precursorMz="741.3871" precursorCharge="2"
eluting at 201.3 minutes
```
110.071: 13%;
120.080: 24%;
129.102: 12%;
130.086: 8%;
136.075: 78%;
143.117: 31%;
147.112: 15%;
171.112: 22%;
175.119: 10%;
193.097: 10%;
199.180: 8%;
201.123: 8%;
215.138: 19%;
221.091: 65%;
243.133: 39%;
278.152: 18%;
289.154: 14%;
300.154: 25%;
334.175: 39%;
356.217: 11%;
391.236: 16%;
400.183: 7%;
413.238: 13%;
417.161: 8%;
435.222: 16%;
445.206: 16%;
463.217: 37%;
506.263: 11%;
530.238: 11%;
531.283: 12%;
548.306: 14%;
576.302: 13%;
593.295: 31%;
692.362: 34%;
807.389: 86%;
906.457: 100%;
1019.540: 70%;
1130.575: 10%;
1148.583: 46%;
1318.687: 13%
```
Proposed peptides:
1) YGLELVDVSDLMK 90%
Monoisotopic mass: 1480.7483 Da; Error: +7.6 ppm; Bond coverage: 12 of 12; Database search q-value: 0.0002; Order not shown by the fragments: none
Ions assigned:
* 129.102 = y1-H2O
* 130.086 = y1-NH3
* 136.075 = imm. Y
* 143.117 = GL-CO internal
* 147.112 = y1
* 171.112 = GL internal
* 193.097 = a2
* 215.138 = LE-CO internal
* 221.091 = b2
* 243.133 = LE internal
* 278.152 = y2
* 300.154 = GLE internal
* 334.175 = b3
* 356.217 = LEL internal
* 391.236 = y3
* 413.238 = GLEL internal
* 417.161 = DVSD internal
* 435.222 = a4
* 445.206 = b4-H2O
* 463.217 = b4
* 506.263 = y4
* 548.306 = a5
* 576.302 = b5
* 593.295 = y5
* 692.362 = y6
* 807.389 = y7
* 906.457 = y8
* 1019.540 = y9
* 1130.575 = y10-H2O
* 1148.583 = y10
* 1318.687 = y12

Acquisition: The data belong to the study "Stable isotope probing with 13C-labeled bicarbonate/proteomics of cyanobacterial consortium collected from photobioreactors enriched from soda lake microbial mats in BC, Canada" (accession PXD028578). Source organism: Phormidium sp. OSCR. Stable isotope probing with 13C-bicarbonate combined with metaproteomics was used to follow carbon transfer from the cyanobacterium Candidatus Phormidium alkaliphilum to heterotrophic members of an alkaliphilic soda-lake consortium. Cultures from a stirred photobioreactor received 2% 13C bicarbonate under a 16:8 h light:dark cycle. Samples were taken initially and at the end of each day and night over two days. Sample conditions: material: cell pellet; treatment: 13C-bicarbonate (2% 13C); setting: stirred photobioreactor, 16:8 h light:dark. Digested with trypsin. Instrument: Q Exactive (fragmentation by HCD).